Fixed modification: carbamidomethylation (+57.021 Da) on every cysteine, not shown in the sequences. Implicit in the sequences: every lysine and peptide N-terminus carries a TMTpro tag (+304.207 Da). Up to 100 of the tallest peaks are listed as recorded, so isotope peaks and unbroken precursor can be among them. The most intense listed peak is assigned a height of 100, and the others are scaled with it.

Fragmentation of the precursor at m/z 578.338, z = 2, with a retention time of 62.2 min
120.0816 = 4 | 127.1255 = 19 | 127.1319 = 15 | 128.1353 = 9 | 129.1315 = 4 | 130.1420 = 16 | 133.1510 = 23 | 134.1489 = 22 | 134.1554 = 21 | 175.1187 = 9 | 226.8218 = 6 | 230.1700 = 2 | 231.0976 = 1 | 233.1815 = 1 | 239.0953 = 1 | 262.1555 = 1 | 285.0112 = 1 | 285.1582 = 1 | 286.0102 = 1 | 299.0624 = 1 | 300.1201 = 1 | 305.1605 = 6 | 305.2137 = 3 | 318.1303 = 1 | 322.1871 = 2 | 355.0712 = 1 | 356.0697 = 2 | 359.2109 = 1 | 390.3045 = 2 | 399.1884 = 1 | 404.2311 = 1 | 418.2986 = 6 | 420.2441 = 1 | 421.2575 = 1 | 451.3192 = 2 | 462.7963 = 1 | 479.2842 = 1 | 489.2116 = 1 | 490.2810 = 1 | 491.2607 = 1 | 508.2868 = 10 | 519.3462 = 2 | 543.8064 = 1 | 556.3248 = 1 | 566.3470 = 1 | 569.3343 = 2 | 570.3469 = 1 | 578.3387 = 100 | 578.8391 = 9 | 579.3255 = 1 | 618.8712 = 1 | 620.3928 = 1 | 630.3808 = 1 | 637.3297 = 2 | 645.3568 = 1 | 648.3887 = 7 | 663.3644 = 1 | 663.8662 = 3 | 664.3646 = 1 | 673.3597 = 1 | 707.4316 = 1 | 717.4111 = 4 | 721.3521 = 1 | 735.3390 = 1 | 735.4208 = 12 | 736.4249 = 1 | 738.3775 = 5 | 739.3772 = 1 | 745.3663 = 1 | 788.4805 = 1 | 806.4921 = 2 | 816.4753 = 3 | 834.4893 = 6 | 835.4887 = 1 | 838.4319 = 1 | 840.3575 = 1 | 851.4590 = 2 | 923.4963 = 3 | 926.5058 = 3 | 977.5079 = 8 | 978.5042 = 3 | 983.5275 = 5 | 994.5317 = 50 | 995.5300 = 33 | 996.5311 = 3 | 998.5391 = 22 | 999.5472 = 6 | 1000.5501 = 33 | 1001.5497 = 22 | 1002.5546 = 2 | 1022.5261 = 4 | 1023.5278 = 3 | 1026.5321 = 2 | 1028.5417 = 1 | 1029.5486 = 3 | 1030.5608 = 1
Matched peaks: [(175.1187, "y1"), (322.1871, "y2"), (421.2575, "y3"), (508.2868, "y4"), (637.3297, "y5"), (738.3775, "y6"), (418.2986, "b1"), (519.3462, "b2"), (648.3887, "b3"), (735.4208, "b4"), (834.4893, "b5"), (305.1605, "y2-17"), (404.2311, "y3-17"), (490.2810, "y4-18"), (491.2607, "y4-17"), (721.3521, "y6-17"), (630.3808, "b3-18"), (717.4111, "b4-18"), (816.4753, "b5-18"), (390.3045, "a1"), (620.3928, "a3"), (806.4921, "a5"), (569.3343, "precursor-18(2+)"), (578.3387, "precursor(2+)"), (300.1201, "internal-TES-18"), (318.1303, "internal-TES"), (120.0816, "imm(F)"), (305.2137, "tag ion"), (127.1255, "reporter"), (127.1319, "reporter"), (128.1353, "reporter"), (129.1315, "reporter"), (130.1420, "reporter"), (133.1510, "reporter"), (134.1489, "reporter"), (134.1554, "reporter"), (578.8391, "precursor(2+)+i"), (736.4249, "b4+i"), (739.3772, "y6+i"), (835.4887, "b5+i")]
Leading candidate: ITESVFR
Probability correct: 99%
Other possibilities: nothing close
Theoretical neutral mass: 1154.6620 Da | Intensity explained: 58% | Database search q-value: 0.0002 | Precursor neutral mass: 1154.661 Da | Residues whose order the peaks leave open: none

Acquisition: Proteolysis: trypsin. The instrument used was Orbitrap Fusion Lumos.